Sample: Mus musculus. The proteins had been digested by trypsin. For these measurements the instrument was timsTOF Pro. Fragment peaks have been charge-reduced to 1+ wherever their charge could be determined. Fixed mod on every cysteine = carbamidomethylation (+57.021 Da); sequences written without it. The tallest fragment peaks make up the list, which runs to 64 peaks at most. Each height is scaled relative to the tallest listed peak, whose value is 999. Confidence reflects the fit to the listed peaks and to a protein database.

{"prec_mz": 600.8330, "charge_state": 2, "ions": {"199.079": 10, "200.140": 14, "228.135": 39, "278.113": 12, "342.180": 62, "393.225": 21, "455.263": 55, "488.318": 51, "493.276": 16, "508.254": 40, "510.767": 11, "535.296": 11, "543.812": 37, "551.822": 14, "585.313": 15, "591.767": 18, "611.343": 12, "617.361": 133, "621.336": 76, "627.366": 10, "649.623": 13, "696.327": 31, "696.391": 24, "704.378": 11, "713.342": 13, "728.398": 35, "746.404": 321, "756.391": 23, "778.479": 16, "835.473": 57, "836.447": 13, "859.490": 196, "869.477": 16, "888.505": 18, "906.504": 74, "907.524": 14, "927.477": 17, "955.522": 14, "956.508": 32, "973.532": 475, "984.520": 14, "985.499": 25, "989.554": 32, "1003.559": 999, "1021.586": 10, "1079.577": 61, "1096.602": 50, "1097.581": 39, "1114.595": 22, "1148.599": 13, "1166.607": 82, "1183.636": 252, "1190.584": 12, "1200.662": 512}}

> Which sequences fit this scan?
NLNLEEK[hydroxyisobutyryl]VR, 0.90

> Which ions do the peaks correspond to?
200.140 [a2] | 228.135 [b2] | 342.180 [b3] | 455.263 [b4] | 488.318 [y3] | 535.296 [y8-NH3^2] | 543.812 [y8^2] | 617.361 [y4] | 696.327 [b6-NH3] | 713.342 [b6] | 728.398 [y5-H2O] | 746.404 [y5] | 859.490 [y6] | 927.477 [b7] | 955.522 [y7-H2O] | 956.508 [y7-NH3] | 973.532 [y7] | 1200.662 [precursor]

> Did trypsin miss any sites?
None were missed.

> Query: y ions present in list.
y3, y4, y5, y6, y7 and y8.